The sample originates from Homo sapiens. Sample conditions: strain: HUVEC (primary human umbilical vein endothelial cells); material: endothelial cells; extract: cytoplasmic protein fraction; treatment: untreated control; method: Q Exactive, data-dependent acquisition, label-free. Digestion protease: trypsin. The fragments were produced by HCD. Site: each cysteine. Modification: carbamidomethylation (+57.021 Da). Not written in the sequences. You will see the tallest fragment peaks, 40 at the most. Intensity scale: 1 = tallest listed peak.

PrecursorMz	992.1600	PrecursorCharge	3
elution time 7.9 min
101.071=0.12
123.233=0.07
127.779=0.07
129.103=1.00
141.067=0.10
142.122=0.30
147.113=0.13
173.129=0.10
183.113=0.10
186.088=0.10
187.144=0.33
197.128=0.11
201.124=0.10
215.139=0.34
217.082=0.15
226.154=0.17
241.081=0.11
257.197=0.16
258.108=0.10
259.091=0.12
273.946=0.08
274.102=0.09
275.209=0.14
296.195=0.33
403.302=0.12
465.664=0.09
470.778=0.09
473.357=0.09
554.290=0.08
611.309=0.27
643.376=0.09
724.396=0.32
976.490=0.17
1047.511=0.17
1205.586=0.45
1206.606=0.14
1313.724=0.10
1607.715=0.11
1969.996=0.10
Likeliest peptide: LTVENSPKQEAGISEGQGTAGEEEEKKK isolated at M+1
P(correct): 85%
Other candidates: anything else (15%)
Modifications: none; Elemental formula: C123H205N35O50; Calculated monoisotopic mass: 2972.4575 Da; Matched intensity: 58%; Species: Homo sapiens; Residues whose order the peaks leave open: L1-T2, V3-Q17, G18-T19, G21-E25
Ions assigned: 101.07 is immonium Q, 129.10 is y_1-H2O, 147.11 is y_1, 187.14 is a_2, 197.13 is b_2-H2O, 215.14 is b_2, 257.20 is y_2-H2O, 258.11 is int EAG, 274.10 is int SEG, 275.21 is y_2, 296.20 is b_3-H2O, 403.30 is y_3, 554.29 is int PKQEA, 643.38 is y_5-H2O, 976.49 is y_8, 1047.51 is y_9, 1205.59 is y_11